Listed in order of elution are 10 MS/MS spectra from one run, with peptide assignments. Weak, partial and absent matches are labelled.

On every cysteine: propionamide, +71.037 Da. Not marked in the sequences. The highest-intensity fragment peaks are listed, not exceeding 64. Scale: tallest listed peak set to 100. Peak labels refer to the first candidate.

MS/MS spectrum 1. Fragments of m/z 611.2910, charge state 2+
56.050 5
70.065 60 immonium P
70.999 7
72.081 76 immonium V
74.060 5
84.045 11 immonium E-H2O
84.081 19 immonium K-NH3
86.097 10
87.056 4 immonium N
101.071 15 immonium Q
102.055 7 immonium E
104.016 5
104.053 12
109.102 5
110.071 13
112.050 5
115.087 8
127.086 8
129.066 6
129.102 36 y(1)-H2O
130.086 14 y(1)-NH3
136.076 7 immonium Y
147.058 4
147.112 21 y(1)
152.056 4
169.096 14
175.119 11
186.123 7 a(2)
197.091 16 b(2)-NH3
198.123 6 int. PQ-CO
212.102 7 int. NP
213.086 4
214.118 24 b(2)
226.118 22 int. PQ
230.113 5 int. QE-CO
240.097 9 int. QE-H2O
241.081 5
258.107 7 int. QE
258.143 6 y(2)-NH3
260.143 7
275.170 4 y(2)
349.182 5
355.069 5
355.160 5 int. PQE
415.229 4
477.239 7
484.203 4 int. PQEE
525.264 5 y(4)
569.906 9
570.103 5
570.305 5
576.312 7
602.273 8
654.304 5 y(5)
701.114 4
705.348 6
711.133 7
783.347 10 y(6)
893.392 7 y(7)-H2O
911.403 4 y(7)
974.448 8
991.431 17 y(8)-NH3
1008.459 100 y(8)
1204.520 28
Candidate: VNPQEESYQK
Confidence: near certain
Bond coverage: 7 of 9
Residues whose order the peaks leave open: V1-N2, S7-Y8

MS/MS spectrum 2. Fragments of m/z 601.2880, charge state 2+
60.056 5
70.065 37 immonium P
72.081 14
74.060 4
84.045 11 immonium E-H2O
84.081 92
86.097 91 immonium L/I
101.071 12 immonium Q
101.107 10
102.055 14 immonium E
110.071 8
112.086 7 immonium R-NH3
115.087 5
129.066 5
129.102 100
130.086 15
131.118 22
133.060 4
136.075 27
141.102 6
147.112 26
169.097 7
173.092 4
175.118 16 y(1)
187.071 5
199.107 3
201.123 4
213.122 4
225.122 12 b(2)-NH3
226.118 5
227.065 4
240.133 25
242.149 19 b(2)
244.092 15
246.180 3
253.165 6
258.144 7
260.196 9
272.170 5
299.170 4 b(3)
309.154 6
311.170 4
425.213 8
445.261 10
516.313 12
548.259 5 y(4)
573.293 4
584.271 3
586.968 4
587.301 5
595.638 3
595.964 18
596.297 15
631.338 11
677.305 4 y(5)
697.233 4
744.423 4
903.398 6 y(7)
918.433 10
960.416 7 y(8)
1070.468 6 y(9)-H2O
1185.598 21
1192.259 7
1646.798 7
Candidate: LQGPEEQCAR
Confidence: near certain
Bond coverage: 5 of 9
Residues whose order the peaks leave open: L1-Q2, P4-E5, Q7-A9

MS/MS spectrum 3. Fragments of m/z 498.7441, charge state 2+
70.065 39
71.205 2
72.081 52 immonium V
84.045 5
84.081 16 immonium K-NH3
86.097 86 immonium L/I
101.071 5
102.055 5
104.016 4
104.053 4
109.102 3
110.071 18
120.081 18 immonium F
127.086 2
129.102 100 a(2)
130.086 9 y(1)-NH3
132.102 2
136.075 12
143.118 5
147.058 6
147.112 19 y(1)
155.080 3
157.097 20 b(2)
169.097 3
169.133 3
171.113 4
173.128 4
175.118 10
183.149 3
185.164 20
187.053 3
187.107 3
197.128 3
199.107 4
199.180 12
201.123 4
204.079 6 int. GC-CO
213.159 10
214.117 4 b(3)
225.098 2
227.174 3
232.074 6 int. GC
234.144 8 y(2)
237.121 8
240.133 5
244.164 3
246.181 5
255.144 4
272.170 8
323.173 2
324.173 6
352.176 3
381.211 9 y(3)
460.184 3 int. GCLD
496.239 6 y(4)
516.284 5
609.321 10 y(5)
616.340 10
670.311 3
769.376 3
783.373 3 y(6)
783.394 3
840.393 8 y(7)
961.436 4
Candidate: GVGCLDFSK
Confidence: near certain
Bond coverage: 7 of 8
Residues whose order the peaks leave open: G1-V2

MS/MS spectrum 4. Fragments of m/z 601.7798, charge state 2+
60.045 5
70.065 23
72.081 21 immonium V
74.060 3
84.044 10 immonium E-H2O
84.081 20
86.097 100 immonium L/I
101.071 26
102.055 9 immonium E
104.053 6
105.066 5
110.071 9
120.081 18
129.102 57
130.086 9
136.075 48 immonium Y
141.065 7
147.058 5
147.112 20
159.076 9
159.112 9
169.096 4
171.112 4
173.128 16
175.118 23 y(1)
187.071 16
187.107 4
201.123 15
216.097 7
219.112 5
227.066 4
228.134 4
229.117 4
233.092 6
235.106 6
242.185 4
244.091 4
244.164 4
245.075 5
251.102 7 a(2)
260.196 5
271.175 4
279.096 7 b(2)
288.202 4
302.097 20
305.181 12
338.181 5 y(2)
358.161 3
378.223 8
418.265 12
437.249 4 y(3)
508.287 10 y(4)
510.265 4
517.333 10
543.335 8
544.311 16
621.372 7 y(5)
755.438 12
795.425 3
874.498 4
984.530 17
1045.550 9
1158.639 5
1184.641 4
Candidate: YDECLAVYR
Confidence: near certain
Bond coverage: 6 of 8
Residues whose order the peaks leave open: Y1-D2, E3-C4

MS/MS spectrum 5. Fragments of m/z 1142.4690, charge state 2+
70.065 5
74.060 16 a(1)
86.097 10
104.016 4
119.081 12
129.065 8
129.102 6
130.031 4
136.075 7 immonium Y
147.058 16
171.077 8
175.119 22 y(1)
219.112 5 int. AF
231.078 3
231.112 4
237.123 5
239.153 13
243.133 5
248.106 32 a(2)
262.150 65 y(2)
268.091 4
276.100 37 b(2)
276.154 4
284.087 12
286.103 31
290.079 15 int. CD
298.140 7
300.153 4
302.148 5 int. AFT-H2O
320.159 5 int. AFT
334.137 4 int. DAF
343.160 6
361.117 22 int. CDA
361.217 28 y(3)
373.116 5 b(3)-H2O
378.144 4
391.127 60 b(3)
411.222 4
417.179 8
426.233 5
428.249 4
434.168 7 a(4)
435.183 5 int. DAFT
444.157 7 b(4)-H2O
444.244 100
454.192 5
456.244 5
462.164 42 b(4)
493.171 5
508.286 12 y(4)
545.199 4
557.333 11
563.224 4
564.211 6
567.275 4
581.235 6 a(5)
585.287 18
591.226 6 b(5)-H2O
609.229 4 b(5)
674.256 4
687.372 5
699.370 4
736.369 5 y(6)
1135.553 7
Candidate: TCDAFTYTGCGGNDNNFVSR
Confidence: very likely
Bond coverage: 9 of 19
Residues whose order the peaks leave open: T1-C2, T6-D14

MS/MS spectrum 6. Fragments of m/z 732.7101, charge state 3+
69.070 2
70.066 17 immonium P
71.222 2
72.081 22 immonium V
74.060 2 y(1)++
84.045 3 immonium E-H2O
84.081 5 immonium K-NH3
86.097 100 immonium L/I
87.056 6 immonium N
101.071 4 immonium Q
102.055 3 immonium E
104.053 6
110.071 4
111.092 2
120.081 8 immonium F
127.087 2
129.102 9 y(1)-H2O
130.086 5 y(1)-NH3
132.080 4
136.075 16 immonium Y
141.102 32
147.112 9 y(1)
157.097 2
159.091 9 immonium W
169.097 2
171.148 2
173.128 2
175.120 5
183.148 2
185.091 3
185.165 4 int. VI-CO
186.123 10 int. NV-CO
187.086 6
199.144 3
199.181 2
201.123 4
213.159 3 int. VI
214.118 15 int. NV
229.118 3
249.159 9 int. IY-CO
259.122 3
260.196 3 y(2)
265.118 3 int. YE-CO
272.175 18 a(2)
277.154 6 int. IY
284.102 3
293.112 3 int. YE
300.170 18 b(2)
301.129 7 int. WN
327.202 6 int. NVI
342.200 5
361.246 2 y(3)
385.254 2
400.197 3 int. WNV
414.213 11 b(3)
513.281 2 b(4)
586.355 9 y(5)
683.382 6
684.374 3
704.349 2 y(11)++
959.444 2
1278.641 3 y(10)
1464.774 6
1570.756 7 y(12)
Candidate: IWNVIYEENCFKPQTIK
Confidence: near certain
Bond coverage: 10 of 16
Residues whose order the peaks leave open: I1-W2, E8-K12, P13-Q14

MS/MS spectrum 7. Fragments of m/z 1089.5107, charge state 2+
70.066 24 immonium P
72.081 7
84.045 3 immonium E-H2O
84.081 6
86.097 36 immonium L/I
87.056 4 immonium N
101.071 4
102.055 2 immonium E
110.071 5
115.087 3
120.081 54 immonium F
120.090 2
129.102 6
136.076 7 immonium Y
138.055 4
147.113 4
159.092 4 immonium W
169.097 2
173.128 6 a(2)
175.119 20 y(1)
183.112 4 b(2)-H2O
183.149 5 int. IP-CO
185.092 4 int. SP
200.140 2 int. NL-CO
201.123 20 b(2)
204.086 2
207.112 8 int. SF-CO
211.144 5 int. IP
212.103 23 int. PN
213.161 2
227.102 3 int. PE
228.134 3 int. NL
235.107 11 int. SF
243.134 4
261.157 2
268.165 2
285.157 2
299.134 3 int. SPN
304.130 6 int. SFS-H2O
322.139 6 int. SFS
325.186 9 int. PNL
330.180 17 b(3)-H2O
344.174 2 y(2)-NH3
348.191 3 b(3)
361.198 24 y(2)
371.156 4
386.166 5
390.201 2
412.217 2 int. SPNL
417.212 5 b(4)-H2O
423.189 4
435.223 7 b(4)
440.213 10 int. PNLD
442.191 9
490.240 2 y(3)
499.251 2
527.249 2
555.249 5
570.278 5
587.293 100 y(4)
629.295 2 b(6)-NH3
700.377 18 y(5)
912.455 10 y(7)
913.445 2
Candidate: LSFSPNLDDYNPDIPEWR
Confidence: near certain
Bond coverage: 9 of 17
Residues whose order the peaks leave open: L1-S2, P5-N11, P12-D13

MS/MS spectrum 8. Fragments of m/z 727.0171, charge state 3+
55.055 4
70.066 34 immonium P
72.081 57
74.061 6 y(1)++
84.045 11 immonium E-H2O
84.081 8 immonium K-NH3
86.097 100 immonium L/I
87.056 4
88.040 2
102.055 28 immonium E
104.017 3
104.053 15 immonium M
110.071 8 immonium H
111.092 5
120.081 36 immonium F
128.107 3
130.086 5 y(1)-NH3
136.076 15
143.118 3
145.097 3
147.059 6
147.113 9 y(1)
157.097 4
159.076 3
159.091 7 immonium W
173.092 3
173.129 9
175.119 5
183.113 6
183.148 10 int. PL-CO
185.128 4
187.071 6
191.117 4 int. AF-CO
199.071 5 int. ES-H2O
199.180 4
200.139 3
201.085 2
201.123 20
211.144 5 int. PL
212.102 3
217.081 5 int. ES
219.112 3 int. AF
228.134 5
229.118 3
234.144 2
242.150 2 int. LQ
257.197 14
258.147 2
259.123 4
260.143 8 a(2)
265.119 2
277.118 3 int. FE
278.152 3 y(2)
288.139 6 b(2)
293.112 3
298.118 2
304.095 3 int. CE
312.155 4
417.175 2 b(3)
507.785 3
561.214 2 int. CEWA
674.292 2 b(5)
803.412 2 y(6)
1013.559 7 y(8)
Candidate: ICEWAFESEPLFLQHMK
Confidence: very likely
Bond coverage: 7 of 16
Residues whose order the peaks leave open: I1-C2, W4-A5, F6-E9, P10-L11, F12-H15

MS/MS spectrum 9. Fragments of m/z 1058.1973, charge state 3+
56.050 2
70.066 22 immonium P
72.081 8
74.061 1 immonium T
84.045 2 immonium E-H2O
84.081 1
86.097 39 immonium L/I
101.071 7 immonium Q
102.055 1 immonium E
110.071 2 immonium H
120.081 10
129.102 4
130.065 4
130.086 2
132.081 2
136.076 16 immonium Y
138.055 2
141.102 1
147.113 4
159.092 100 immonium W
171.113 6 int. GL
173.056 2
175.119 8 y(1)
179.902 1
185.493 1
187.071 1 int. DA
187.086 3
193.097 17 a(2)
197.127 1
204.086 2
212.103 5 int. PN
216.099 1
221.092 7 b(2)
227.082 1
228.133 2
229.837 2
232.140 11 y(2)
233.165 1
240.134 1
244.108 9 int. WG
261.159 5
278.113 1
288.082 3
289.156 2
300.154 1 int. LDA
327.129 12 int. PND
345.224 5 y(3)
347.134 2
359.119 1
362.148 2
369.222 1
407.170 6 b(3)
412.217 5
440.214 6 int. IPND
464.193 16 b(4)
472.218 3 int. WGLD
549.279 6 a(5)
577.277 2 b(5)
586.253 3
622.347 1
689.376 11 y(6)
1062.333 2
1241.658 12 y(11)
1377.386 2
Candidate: GYWGLDASAQTTSHELTIPNDLIGCIIGR
Confidence: very likely
Bond coverage: 9 of 28
Residues whose order the peaks leave open: G1-Y2, D6-I18, P19-I23, G24-I26

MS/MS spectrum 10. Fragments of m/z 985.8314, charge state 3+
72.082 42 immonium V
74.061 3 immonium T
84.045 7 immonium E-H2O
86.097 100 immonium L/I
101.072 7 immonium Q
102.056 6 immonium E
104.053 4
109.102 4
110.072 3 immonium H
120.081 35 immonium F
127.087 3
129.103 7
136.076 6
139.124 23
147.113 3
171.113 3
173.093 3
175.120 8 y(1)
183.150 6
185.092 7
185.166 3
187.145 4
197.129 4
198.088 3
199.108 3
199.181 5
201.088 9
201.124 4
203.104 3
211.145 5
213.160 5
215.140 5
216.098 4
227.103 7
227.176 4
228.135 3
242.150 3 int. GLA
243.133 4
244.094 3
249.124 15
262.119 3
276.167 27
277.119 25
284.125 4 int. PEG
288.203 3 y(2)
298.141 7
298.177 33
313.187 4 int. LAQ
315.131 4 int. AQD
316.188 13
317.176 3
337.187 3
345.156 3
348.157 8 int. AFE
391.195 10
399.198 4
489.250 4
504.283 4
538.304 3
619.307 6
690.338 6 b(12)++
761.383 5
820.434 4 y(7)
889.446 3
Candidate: ACHILECPEGLAQDVISTIGQAFELR
Confidence: toss-up

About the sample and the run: Source species: Homo sapiens. SH-SY5Y pellets lysed in urea/thiourea/C7BzO, reduced (TCEP), acrylamide-alkylated, trypsin digested, C18 cleaned; pooled digest reacted with tyrosinase (borate, ascorbate, hydroxylamine, 30 °C 4 h), 3 kDa filtered; nanoLC C18 140 min, Q Exactive Plus DDA top12. Sample details: strain: SH-SY5Y; material: cell lysate tryptic digest (pooled, untreated cells); treatment: none (unconverted control digest); dose: none. The protein sample was treated with trypsin for digestion.